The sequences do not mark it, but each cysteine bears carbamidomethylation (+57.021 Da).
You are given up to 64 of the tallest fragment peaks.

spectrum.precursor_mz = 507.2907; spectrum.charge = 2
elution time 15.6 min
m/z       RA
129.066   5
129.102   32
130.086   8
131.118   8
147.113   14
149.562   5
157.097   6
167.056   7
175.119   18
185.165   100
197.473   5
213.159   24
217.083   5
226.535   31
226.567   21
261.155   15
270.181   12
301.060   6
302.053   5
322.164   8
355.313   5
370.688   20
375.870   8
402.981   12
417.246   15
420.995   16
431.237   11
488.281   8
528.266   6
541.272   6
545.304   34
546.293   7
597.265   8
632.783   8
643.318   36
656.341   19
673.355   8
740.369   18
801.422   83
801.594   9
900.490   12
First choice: IVGAQGAGVNK - 99%
Modifications: none
Calculated monoisotopic mass: 1012.5665 Da
Explained intensity: 57%
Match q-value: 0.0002
Neutral mass: 1012.567 Da
What each peak is:
  129.07 internal GA
  129.10 y1-H2O
  130.09 y1-NH3
  147.11 y1
  157.10 internal VG
  185.17 a2
  213.16 b2
  261.16 y2
  270.18 b3
  417.25 y4
  488.28 y5
  545.30 y6
  656.34 y7-NH3
  801.42 y9
  900.49 y10

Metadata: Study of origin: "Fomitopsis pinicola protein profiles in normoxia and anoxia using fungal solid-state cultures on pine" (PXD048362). This sample is of Fomitopsis pinicola origin. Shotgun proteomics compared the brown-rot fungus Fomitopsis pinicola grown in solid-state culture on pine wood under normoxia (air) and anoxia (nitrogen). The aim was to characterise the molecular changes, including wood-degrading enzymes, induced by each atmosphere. The peptides result from digestion with trypsin. Recorded on Orbitrap Exploris 480.